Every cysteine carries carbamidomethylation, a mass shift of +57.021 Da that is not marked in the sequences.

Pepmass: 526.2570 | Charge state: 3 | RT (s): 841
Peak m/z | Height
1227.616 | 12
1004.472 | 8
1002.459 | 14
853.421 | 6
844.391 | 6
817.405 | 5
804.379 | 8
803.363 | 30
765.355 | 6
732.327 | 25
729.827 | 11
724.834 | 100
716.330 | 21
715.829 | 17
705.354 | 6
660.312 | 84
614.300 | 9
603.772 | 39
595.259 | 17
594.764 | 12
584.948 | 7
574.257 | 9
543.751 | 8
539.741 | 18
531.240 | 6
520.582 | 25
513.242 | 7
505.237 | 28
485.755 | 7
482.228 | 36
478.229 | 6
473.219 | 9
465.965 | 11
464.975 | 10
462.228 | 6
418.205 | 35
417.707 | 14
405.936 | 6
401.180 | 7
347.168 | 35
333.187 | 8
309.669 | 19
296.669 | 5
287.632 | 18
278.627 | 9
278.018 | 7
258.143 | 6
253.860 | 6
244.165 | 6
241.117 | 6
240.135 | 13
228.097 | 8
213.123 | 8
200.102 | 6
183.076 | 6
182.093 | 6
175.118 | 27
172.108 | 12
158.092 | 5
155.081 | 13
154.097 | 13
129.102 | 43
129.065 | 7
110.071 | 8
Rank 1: KEIQDETDRETGR (prob. 0.99)
Measured neutral mass: 1575.749 Da | Stretches of unproven order: T7-D8, T11-G12
Matched peaks: 158.092 y1-NH3; 175.118 y1; 240.135 b2-H2O; 241.117 b2-NH3; 258.143 b2; 309.669 y5(2+); 333.187 y3; 401.180 internal DRE; 417.707 y7(2+); 462.228 y4; 473.219 y8-H2O(2+); 482.228 y8(2+); 520.582 p-NH3(3+); 539.741 y9(2+); 594.764 y10-H2O(2+); 595.259 y10-NH3(2+); 603.772 y10(2+); 660.312 y11(2+); 715.829 y12-H2O(2+); 716.330 y6-NH3; 724.834 y12(2+)

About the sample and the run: The biological material was derived from Arabidopsis thaliana. The study asks how blue light intensity reaches the Arabidopsis circadian clock, showing that CRY2 binds the clock protein PRR9 and limits its phosphorylation. Immunoprecipitation-mass spectrometry of PRR9-GFP from blue-light-exposed transgenic seedlings, in biological replicates, was used to map in vivo PRR9 phosphorylation sites. The protease used was trypsin. MS2 spectra: HCD, acquired on Orbitrap Fusion Lumos.